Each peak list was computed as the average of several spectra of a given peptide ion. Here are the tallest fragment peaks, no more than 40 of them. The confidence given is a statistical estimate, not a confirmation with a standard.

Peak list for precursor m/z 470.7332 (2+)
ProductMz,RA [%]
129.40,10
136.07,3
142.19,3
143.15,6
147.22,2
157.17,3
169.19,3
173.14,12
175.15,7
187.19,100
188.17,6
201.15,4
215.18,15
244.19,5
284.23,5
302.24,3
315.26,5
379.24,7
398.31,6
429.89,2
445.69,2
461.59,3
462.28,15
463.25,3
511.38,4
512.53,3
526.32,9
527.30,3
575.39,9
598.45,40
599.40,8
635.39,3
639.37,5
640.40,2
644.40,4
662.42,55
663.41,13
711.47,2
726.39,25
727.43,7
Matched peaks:
187.19: a2
726.39: y6
215.18: b2
526.32: y4
379.24: y3
727.43: y6 iso1
175.15: y1
284.23: b3-H2O
639.37: y5
157.17: y1-H2O
302.24: b3
527.30: y4 iso1
640.40: y5 iso1
Match: TLSLM(ox)GM(ox)R - 0.99
PTMs: oxidation on M5 and oxidation on M7
Elemental formula: C37H69N11O13S2
Monoisotopic mass: 939.4518 Da
Intensity explained: 45%
Cleavages seen: 5 of 7
Residues the ladder does not order: T1-L2, G6-M7

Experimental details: The specimen is from Zea mays. Fragmented by HCD. MS2 resolution: low (0.5 m/z tolerance).